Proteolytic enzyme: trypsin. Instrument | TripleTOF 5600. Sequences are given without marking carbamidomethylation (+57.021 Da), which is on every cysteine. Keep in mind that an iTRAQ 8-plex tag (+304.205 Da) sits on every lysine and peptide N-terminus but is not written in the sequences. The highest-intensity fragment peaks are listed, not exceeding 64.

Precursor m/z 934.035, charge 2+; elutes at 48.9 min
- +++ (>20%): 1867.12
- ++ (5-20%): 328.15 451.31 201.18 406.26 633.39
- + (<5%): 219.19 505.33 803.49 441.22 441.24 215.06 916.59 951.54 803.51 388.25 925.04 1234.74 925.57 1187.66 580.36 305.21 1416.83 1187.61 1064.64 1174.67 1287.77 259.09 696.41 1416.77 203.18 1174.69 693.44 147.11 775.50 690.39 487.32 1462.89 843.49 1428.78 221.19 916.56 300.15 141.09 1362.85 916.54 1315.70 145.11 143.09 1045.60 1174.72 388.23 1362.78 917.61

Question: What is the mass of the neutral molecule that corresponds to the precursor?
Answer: That works out to 1866.055 Da: (m/z − 1.00728) × 2.

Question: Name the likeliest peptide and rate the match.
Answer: TVQGLIEELEK
Conf.: near certain, 99%

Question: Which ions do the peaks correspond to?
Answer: 451.31 -> y1+; 406.26 -> b1+; 633.39 -> b3+; 505.33 -> b2+; 803.49 -> b5+; 916.59 -> b6+; 951.54 -> y5+; 925.04 -> precursor-H2O++; 1234.74 -> y8+; 580.36 -> y2+; 305.21 -> tag ion; 1064.64 -> y6+; 1174.67 -> b8+; 1287.77 -> b9+; 1416.77 -> b10+; 693.44 -> y3+; 487.32 -> b2-H2O+; 1045.60 -> b7+; 1362.78 -> y9+

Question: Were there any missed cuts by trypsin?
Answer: The peptide contains none.

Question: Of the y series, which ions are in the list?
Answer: y1, y2, y3, y5, y6, y8 and y9.